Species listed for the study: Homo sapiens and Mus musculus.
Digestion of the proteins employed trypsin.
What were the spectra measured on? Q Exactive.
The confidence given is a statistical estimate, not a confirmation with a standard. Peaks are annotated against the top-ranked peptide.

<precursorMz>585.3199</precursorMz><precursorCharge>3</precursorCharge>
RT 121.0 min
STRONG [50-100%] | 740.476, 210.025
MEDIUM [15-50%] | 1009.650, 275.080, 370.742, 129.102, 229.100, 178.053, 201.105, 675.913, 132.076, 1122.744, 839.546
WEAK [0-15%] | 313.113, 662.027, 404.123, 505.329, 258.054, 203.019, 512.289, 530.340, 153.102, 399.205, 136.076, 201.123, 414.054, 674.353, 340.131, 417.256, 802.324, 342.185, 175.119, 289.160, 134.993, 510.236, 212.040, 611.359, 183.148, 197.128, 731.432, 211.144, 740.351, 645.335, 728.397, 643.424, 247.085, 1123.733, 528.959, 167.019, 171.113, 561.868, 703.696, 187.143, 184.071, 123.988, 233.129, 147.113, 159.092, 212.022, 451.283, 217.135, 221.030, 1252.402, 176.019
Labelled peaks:
740.476 y7
1009.650 y10
275.080 b2
370.742 y7 2+
229.100 internal PM
201.105 internal PM-CO
675.913 y13 2+
839.546 y8
404.123 b3
505.329 y10 2+
258.054 b2-NH3
512.289 internal PMIGL
530.340 y5
399.205 internal PMIG
417.256 y4
802.324 b7
342.185 internal PMI
175.119 y1
289.160 y3
611.359 internal PMIGLV
183.148 internal PI-CO
197.128 internal VP
731.432 y14-H2O 2+
211.144 internal PI
643.424 y6
247.085 a2
171.113 internal IG
561.868 y11 2+
Suggested sequence: NC(cam)EPMIGLVPILKGGR [0.99]
Error: -0.0 ppm; Bonds covered: 12 of 15; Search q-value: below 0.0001; Protein match: Small ribosomal subunit protein uS7m (MRPS7, Q9Y2R9); Position in protein: 151-166; Species: Homo sapiens; Measured neutral mass: 1752.938 Da